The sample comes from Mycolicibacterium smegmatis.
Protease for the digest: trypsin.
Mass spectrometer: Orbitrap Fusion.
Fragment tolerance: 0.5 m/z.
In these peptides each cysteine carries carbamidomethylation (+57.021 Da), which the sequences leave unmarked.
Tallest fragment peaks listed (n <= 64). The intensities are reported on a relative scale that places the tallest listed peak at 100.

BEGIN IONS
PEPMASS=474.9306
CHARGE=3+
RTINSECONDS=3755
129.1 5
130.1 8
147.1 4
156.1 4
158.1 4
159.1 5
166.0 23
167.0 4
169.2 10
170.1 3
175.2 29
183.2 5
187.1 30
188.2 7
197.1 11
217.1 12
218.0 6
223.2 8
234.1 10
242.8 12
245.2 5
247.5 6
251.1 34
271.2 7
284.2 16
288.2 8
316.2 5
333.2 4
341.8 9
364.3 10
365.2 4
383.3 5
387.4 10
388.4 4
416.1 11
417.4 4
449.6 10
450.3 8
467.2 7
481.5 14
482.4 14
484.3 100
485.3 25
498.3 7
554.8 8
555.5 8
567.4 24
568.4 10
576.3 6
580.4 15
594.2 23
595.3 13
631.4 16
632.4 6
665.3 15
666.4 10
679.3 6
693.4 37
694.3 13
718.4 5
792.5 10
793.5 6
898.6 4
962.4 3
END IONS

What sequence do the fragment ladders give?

The 3+ precursor at m/z 474.9306 corresponds to a neutral mass of 1421.770 Da.

y series read C-terminus first; origin at water plus a proton (19.018):
y1 175.2: +156.2 = R
y2 288.2: +113.0 = L/I
y3 387.4: +99.2 = V
y4 484.3: +96.9 = P
y5 631.4: +147.1 = tentatively F, or M(+15.99)
Remaining mass between the last y ion and MH+: 791.4 = an unassigned stretch

From a start of one proton (1.007), the b ions read from the N-terminal end:
b2 251.1: +250.1 = possibly H + L/I, or S + Y (order not shown)
b3 364.3: +113.2 = L/I
b5 594.2: +229.9 = possibly D + D, or E + T, or M + V (order not shown)
b6 693.4: +99.2 = V
b7 792.5: +99.1 = V

What the steps support is (250.1 Da)L(229.9 Da)VV(147.1 Da)PVLR; they leave the rest open. L is written for L/I.

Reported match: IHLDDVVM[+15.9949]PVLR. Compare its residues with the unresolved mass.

IH accounts for the 250.1 gap (calc. 250.143).
DD accounts for the 229.9 gap (calc. 230.054).
M[+15.9949] accounts for the 147.1 gap (calc. 147.035).
Calculated mass 1421.770 Da; observed 1421.770 Da.

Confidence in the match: 0.99
Labelled peaks: 158.1 is y(1)-NH3; 175.2 is y(1); 223.2 is a(2); 242.8 is y(4) 2+; 251.1 is b(2); 271.2 is y(2)-NH3; 288.2 is y(2); 316.2 is y(5) 2+; 364.3 is b(3); 365.2 is b(3) 13C; 387.4 is y(3); 484.3 is y(4); 485.3 is y(4) 13C; 576.3 is b(5)-H2O; 594.2 is b(5); 631.4 is y(5); 632.4 is y(5) 13C; 693.4 is b(6); 694.3 is b(6) 13C; 792.5 is b(7); 793.5 is b(7) 13C